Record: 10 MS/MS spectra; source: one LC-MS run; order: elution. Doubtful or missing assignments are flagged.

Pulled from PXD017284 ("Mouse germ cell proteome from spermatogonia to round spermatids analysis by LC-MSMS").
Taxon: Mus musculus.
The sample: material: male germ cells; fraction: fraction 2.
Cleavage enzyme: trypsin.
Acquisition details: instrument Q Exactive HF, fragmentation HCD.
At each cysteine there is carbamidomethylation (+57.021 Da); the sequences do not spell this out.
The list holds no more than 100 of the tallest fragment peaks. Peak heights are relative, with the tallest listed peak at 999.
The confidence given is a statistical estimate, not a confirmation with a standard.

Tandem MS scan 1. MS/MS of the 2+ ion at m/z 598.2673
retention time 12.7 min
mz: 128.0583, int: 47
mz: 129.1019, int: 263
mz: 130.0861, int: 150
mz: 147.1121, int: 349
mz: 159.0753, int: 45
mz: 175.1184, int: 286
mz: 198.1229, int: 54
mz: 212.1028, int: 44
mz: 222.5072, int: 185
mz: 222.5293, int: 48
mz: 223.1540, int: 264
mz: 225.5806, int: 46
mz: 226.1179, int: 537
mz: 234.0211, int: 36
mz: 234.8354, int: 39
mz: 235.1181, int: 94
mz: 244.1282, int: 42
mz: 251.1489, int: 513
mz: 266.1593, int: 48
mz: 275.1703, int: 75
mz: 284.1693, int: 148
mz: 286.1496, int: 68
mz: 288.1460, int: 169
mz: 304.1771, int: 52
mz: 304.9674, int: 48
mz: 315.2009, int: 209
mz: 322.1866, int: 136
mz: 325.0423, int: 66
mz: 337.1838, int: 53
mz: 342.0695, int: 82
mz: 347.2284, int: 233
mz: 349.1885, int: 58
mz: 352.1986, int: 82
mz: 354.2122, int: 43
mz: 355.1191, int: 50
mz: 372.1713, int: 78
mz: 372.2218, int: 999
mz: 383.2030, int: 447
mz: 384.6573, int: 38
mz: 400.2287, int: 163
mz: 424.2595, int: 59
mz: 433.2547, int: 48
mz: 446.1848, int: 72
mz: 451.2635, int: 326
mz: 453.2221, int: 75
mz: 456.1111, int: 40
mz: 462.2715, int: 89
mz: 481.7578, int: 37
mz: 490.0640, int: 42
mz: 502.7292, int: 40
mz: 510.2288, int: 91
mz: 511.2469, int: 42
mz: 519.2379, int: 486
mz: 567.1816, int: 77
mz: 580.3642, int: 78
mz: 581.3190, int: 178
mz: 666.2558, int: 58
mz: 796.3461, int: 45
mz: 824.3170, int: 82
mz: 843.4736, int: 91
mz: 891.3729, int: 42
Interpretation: no confident match
Precursor neutral mass: 1194.520 Da

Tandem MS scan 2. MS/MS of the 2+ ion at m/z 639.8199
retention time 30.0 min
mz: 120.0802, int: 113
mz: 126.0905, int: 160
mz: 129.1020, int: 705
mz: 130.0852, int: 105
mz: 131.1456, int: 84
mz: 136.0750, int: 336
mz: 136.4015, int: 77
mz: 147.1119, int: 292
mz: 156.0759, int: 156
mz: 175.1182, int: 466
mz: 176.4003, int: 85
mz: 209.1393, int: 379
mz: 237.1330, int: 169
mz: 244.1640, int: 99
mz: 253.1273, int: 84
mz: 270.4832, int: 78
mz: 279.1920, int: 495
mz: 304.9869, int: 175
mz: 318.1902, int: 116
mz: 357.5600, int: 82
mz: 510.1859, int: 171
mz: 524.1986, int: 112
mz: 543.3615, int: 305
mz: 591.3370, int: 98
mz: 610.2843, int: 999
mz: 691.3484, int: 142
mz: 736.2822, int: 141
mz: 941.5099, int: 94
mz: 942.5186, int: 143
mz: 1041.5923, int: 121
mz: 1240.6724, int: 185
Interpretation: no reliable match
Precursor neutral mass: 1277.625 Da

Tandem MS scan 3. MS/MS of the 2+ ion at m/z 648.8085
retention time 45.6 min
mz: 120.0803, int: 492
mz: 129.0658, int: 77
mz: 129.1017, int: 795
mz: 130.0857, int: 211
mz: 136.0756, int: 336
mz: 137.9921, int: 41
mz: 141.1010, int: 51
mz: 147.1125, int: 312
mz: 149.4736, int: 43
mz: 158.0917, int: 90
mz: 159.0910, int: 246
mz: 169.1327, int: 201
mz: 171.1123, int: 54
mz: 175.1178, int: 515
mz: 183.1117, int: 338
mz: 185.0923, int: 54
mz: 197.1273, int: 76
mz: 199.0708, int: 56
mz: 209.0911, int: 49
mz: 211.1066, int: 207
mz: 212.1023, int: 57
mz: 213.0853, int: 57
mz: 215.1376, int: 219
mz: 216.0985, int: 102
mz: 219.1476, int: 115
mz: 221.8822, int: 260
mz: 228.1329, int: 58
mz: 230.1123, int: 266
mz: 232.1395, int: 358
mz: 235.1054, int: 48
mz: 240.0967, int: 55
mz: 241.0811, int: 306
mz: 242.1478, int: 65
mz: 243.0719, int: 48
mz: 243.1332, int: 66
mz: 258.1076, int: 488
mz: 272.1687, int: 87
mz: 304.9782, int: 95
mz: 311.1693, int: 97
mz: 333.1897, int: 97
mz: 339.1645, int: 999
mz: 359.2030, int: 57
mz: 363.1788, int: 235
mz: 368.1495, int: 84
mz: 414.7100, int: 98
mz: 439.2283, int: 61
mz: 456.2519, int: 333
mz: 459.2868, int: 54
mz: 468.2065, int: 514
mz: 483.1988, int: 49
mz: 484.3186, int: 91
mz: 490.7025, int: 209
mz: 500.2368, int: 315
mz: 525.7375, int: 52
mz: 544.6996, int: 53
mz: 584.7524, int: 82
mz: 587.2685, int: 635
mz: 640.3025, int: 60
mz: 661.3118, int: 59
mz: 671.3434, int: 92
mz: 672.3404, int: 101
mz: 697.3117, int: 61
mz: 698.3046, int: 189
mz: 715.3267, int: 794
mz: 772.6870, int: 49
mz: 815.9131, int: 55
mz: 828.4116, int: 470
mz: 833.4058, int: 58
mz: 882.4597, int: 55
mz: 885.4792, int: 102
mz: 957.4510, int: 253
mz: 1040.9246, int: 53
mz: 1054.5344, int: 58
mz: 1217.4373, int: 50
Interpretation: no confident match
Precursor neutral mass: 1295.602 Da

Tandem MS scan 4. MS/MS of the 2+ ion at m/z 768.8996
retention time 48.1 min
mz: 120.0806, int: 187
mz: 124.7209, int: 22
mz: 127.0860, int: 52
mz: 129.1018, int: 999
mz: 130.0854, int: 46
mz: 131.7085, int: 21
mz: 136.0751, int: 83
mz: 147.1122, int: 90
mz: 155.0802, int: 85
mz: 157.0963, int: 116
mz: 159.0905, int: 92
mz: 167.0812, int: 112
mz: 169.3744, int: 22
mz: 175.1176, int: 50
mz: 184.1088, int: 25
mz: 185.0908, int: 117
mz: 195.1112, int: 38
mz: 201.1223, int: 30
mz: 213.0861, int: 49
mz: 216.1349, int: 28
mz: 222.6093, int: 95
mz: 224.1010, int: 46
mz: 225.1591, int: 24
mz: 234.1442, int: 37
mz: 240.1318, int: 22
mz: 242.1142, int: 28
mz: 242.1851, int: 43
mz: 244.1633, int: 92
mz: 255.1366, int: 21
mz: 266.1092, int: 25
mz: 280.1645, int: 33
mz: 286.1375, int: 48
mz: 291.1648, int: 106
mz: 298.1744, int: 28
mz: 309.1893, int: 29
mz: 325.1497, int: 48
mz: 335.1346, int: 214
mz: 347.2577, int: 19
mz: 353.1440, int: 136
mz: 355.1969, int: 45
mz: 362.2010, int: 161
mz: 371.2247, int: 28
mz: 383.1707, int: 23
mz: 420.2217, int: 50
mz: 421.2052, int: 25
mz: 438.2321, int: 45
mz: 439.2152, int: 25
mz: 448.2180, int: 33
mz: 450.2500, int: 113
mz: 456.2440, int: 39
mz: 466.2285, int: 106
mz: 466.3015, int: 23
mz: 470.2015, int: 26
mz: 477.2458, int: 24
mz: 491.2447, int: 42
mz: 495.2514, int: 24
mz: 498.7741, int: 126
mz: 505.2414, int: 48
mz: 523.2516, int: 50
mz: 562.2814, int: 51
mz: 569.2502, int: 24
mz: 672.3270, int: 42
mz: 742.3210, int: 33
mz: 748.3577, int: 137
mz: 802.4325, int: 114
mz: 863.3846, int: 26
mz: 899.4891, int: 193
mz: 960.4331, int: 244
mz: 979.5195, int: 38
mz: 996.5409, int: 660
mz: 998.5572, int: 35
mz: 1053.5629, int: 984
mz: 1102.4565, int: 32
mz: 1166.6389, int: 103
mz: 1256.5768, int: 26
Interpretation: EGPSLGPPPAASTLSR - 90%
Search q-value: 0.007
From protein: E3 ubiquitin-protein ligase BRE1B (Rnf40, Q3U319)
Precursor neutral mass: 1535.785 Da
Peak identities: 175.12 -> y1, 224.10 -> internal-GPS-H2O, 240.13 -> internal-PAA, 242.11 -> internal-GPS, 266.11 -> b3-H2O, 280.16 -> internal-PSL-H2O, 298.17 -> internal-PSL, 353.14 -> b4-H2O, 355.20 -> internal-GPSL, 450.25 -> y9++, 466.23 -> b5-H2O, 498.77 -> y10++, 523.25 -> b6-H2O, 802.43 -> y8, 899.49 -> y9, 979.52 -> y10-NH3, 996.54 -> y10, 1053.56 -> y11, 1166.64 -> y12

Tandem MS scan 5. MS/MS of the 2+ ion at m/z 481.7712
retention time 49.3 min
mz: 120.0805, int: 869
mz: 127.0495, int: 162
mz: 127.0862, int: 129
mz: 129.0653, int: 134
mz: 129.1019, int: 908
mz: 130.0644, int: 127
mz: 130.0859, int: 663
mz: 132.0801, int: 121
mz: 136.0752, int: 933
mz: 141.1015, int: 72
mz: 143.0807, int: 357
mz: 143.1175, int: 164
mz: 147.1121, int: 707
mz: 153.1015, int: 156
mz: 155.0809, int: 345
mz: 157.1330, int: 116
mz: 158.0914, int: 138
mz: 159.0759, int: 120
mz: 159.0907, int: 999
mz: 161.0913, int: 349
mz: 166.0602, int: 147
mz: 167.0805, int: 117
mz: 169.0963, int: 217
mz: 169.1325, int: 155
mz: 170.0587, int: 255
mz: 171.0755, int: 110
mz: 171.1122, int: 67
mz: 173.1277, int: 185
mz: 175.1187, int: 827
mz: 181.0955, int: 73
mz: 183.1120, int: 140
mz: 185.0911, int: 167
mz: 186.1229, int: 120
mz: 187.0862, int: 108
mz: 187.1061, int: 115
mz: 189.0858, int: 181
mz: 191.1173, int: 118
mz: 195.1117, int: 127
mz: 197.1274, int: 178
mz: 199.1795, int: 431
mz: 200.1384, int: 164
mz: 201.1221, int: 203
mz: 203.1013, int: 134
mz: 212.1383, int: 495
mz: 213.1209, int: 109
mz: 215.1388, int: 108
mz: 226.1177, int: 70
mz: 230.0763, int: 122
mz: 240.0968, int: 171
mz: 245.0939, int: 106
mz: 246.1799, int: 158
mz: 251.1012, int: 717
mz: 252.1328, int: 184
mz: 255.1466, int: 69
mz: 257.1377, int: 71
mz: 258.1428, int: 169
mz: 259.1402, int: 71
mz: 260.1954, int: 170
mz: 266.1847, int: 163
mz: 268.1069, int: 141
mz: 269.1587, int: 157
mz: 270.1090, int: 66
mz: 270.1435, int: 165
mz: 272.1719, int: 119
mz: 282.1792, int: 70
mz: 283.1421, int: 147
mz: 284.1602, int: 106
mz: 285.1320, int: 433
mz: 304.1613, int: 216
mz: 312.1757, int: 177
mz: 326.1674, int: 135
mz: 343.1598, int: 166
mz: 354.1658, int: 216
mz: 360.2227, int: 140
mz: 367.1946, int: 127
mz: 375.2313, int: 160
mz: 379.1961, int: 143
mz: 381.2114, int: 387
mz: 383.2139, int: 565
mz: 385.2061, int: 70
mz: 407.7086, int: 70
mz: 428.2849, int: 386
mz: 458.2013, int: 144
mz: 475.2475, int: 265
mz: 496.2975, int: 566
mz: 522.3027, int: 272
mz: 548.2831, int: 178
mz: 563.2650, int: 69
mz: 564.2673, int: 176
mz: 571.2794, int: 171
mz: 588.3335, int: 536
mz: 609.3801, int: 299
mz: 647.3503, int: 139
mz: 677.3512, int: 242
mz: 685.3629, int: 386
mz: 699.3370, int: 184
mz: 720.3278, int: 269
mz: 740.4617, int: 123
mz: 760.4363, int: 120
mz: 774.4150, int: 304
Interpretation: (-17.03)-QEILLAHR - 60%; alternatively TTLVIMER - 10%; alternatively something unlisted - 30%
Different peptides fit this precursor.
Precursor neutral mass: 961.528 Da
Peak identities for the leading candidate: 158.09 -> y1-NH3, 175.12 -> y1, 312.18 -> y2, 326.17 -> a3, 354.17 -> b3, 383.21 -> y3, 496.30 -> y4, 609.38 -> y5

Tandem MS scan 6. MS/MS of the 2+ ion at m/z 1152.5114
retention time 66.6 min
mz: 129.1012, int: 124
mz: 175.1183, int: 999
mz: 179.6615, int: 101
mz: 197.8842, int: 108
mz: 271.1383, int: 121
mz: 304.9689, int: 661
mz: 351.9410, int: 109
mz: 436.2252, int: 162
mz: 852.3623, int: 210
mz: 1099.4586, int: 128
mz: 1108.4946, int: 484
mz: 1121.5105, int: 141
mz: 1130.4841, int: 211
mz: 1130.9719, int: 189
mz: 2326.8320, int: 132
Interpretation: unassigned
Precursor neutral mass: 2303.008 Da

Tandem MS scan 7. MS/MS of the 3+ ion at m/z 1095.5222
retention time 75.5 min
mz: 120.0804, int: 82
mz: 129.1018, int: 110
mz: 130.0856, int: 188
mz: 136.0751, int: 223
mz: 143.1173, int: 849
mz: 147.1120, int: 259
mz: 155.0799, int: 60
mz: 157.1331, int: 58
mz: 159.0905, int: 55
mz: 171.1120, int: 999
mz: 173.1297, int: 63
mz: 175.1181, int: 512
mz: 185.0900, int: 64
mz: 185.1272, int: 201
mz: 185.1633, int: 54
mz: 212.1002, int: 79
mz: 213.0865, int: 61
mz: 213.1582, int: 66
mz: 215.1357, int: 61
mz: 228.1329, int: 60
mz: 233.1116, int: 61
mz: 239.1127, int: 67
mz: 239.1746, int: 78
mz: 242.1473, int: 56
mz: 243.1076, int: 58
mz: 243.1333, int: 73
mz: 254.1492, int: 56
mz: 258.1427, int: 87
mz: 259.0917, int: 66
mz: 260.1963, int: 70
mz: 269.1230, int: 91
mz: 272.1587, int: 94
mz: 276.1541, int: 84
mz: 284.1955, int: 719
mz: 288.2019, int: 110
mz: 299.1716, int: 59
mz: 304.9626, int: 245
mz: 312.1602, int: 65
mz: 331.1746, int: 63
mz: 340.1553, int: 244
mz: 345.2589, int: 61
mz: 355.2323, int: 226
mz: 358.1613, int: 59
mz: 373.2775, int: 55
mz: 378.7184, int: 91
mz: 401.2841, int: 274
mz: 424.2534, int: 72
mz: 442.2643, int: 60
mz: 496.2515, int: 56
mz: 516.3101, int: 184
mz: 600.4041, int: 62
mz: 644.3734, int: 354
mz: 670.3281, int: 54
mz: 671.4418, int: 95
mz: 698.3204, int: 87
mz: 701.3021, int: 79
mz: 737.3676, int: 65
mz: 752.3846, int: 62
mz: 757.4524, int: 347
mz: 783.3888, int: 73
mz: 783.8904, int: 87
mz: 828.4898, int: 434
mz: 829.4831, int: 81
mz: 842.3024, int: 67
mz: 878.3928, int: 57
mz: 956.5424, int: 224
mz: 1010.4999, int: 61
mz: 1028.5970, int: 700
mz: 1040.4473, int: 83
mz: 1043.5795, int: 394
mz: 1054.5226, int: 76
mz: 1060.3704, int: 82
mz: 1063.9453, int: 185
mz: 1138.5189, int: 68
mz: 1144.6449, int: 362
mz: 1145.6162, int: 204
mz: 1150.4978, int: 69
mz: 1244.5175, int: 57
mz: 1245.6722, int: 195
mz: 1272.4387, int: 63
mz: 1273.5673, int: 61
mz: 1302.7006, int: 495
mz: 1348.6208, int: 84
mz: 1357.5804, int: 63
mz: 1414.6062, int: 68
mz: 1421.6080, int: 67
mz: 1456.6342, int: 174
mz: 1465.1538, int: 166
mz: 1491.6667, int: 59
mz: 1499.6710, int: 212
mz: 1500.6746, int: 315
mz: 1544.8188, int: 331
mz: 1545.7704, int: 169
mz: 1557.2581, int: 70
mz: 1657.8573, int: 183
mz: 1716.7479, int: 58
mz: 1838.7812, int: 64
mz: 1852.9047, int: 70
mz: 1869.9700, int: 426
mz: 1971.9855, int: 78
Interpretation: no peptide assigned
Precursor neutral mass: 3283.545 Da

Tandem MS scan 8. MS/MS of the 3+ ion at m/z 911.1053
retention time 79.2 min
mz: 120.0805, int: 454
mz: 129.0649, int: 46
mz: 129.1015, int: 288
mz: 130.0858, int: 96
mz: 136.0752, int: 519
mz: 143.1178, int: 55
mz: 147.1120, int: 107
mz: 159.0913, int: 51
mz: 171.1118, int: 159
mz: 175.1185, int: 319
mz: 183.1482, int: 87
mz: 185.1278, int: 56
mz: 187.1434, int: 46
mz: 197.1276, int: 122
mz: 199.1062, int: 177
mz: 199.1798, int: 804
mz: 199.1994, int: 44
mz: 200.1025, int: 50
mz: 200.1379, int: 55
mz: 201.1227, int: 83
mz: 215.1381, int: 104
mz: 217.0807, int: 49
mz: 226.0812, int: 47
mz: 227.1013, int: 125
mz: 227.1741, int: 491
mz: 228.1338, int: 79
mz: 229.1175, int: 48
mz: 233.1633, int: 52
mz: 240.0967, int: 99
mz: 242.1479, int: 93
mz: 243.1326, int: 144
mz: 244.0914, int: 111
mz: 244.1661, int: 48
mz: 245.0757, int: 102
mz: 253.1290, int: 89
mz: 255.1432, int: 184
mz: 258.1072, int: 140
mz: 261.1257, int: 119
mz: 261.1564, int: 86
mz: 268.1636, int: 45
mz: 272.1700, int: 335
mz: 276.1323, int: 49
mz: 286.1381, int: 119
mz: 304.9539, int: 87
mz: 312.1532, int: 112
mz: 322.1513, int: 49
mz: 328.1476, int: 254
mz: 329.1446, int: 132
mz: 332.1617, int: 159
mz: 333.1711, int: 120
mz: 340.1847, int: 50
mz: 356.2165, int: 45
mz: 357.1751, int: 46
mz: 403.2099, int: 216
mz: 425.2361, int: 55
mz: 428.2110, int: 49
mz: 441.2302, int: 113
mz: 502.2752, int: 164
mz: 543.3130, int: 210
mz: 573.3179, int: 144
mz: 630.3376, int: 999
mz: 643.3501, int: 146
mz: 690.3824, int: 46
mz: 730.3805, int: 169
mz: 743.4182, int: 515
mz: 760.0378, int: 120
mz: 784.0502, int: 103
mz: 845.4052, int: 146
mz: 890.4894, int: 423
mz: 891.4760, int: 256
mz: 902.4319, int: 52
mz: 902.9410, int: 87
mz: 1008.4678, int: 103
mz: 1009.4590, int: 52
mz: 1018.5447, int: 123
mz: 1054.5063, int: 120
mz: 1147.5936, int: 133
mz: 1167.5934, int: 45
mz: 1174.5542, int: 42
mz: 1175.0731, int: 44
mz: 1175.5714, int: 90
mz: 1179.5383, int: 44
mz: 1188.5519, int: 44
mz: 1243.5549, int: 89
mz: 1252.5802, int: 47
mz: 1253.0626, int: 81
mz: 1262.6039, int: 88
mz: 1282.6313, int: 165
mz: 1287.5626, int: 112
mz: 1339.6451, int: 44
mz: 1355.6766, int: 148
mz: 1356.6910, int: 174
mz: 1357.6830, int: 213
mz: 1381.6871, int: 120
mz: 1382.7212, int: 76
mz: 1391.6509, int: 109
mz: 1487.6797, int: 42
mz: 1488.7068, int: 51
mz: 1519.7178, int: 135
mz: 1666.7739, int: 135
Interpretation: LLESLQENHFQEDEQFLGAVMPR isolated at M+1 - 90%
Precursor neutral mass: 2730.294 Da (M+1 peak)
Peak identities: 120.08 -> imm. F, 129.06 -> internal-GA, 143.12 -> internal-LG-CO, 171.11 -> internal-LG, 175.12 -> y1, 199.18 -> a2, 201.12 -> internal-SL, 217.08 -> internal-ES, 226.08 -> internal-EN-H2O, 227.17 -> b2, 228.13 -> internal-GAV, 233.16 -> internal-FL-CO, 240.10 -> internal-QE-H2O, 242.15 -> internal-LQ, 243.13 -> y4-NH3++, 244.09 -> internal-EN, 245.08 -> internal-ED, 255.14 -> y2-NH3, 258.11 -> internal-QE, 261.16 -> internal-FL, 272.17 -> y2, 276.13 -> internal-FQ, 356.22 -> b3, 403.21 -> y3, 425.24 -> b4-H2O, 502.28 -> y4, 573.32 -> y5, 630.34 -> y6, 743.42 -> y7, 890.49 -> y8, 902.43 -> y15++, 902.94 -> y15++ 13C, 1018.54 -> y9, 1147.59 -> y10, 1179.54 -> y20-NH3++, 1243.55 -> y21-H2O++, 1252.58 -> y21++, 1262.60 -> y11, 1339.65 -> b11, 1391.65 -> y12, 1519.72 -> y13, 1666.77 -> y14
Further peaks fit a co-eluting peptide: TPEIVDLYSNFPIGEK, charge 2, m/z 911.46; its peaks: 147.11 -> y1, 199.11 -> b2, 328.15 -> b3, 441.23 -> b4, 543.31 -> y5, 690.38 -> y6, 1167.59 -> y10, 1282.63 -> y11, 1381.69 -> y12

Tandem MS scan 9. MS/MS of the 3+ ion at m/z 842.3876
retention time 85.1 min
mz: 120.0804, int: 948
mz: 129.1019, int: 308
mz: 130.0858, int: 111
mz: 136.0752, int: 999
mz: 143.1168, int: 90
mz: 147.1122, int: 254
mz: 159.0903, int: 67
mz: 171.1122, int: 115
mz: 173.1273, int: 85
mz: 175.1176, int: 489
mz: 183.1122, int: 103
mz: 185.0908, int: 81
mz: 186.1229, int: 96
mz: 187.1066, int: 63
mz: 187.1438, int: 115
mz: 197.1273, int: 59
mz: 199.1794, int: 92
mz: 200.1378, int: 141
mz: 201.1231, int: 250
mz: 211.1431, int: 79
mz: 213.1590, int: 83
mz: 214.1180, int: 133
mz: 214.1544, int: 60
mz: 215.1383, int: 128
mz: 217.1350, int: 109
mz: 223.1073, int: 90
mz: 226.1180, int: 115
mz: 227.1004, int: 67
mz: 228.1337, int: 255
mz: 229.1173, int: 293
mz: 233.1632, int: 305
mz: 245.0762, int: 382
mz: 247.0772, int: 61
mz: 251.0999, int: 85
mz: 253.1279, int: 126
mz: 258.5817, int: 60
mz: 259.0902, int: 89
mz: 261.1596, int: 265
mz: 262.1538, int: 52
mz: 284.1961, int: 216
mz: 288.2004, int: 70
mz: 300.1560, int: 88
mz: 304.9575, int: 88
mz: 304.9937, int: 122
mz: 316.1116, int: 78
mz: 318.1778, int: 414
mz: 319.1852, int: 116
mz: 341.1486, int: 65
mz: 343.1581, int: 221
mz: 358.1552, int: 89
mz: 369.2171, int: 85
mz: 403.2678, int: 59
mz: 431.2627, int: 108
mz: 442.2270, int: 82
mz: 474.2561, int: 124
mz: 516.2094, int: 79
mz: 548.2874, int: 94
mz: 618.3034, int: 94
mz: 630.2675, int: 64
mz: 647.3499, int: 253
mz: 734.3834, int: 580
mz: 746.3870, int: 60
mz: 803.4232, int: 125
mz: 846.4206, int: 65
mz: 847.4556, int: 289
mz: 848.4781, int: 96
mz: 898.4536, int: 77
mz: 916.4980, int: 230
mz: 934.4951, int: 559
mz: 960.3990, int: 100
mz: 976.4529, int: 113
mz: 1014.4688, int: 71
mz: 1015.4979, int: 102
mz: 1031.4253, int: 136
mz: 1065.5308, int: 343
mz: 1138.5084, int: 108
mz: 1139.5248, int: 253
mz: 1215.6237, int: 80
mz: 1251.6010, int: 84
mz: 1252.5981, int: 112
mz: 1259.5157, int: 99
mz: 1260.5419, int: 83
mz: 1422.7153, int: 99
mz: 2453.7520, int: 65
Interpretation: no confident match
Precursor neutral mass: 2524.141 Da

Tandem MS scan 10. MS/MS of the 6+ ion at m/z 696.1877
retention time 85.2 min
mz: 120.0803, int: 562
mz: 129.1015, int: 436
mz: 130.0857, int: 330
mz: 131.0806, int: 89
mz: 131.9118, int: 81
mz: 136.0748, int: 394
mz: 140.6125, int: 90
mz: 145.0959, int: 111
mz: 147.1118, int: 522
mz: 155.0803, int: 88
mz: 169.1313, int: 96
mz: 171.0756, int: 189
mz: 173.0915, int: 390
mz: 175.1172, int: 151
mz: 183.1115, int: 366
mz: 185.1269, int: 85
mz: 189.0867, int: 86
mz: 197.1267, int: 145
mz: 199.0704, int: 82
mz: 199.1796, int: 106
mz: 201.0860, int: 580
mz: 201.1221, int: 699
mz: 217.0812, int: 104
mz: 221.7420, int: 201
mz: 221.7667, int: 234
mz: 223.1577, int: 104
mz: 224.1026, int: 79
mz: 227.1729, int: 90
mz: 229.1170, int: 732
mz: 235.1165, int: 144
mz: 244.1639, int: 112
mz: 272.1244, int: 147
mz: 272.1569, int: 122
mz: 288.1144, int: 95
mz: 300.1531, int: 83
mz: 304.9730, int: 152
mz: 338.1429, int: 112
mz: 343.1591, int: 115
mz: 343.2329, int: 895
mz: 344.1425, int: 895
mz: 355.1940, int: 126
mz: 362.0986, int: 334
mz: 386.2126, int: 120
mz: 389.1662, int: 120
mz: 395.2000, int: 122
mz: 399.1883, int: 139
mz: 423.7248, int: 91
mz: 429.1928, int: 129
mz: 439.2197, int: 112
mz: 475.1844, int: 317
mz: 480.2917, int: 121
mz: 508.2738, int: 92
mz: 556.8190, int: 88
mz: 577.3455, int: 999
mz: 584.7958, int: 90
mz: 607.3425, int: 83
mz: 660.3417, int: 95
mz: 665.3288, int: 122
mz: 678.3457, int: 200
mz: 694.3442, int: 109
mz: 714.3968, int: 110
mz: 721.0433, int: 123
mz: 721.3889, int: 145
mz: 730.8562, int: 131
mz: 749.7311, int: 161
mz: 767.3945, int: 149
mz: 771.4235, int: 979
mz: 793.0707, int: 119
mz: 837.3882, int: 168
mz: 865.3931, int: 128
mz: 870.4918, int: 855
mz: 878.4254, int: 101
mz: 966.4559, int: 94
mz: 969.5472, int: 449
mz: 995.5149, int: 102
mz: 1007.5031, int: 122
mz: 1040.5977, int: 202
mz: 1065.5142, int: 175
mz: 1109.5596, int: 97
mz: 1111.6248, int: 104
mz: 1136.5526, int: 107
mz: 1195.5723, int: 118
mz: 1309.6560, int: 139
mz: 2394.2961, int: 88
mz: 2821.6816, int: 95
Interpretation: unknown
Precursor neutral mass: 4171.083 Da